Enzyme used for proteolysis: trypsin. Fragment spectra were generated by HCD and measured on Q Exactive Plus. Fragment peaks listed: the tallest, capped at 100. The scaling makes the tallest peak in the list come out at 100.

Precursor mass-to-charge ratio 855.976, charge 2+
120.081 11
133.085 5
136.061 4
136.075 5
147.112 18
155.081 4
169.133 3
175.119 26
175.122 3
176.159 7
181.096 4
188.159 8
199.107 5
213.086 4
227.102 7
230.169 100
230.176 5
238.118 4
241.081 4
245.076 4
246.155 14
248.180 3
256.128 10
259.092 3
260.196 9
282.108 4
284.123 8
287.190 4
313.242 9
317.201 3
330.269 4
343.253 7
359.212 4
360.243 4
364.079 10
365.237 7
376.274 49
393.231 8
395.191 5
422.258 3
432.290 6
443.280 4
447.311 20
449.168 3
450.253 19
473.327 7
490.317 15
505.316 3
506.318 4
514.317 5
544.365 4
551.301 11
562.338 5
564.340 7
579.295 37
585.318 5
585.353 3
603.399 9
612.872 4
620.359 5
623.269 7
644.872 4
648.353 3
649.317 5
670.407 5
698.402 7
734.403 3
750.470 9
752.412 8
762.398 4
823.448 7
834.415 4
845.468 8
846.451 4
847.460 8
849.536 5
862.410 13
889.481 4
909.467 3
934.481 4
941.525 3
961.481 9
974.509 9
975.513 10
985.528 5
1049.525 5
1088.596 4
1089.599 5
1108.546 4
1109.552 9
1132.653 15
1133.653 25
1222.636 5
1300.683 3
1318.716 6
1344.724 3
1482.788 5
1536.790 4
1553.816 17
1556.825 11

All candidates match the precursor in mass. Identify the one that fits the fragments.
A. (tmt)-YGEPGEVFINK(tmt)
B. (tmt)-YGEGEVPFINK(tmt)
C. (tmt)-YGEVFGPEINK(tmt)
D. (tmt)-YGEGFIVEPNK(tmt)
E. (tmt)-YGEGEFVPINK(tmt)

Chosen: A ((tmt)-YGEPGEVFINK(tmt)).

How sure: very high
Ions assigned: cleaved tag = 230.169; y1 = 376.274; b3 = 579.295; b2 = 450.253; y8 = 1132.653; y2 = 490.317; b6 = 862.410; a3 = 551.301; imm F = 120.081; y4 = 750.470; b7 = 961.481; y3 = 603.399; b1 = 393.231; int GEP = 284.123; prec-NH3++ = 847.460; a1 = 365.237; y10 = 1318.716; imm Y = 136.075; y5 = 849.536; b8 = 1108.546; a6 = 834.415; a2 = 422.258